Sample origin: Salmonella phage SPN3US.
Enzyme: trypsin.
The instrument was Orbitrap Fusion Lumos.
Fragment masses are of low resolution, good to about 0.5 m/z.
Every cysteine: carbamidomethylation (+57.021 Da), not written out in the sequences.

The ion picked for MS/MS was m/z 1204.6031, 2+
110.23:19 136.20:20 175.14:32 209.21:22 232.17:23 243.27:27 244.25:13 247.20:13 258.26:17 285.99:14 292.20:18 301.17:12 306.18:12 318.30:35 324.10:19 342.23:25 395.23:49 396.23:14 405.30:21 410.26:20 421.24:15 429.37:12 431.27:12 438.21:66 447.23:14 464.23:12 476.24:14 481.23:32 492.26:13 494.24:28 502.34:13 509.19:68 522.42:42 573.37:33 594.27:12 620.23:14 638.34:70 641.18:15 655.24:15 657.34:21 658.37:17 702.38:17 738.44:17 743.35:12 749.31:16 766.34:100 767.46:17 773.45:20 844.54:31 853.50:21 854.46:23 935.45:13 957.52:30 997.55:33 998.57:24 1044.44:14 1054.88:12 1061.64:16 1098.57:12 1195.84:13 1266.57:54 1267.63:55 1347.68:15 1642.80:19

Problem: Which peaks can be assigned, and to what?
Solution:
y1 175.14
y3 431.27
y4 502.34
y5 573.37
y6 702.38
y7 773.45
y8 844.54
y9 957.52
y12 1347.68
y15 1642.80
b3 301.17
b4 438.21
b5 509.19
b6 638.34
b7 766.34
b10 1061.64
b4-NH3 421.24
b5-NH3 492.26
b6-H2O 620.23
b7-NH3 749.31
b10-NH3 1044.44
a4 410.26
a5 481.23
a7 738.44
parent-H2O 2+ 1195.84
Imm-H 110.23
Imm-Y 136.20
b7 M+1 767.46

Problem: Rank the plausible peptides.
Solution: {"NADHAEQPVVNYLLAAEAAQQR": "99%"}

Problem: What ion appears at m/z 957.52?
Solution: You are looking at y9 at m/z 957.52, which corresponds to the last 9 residues (LAAEAAQQR), charge 1+.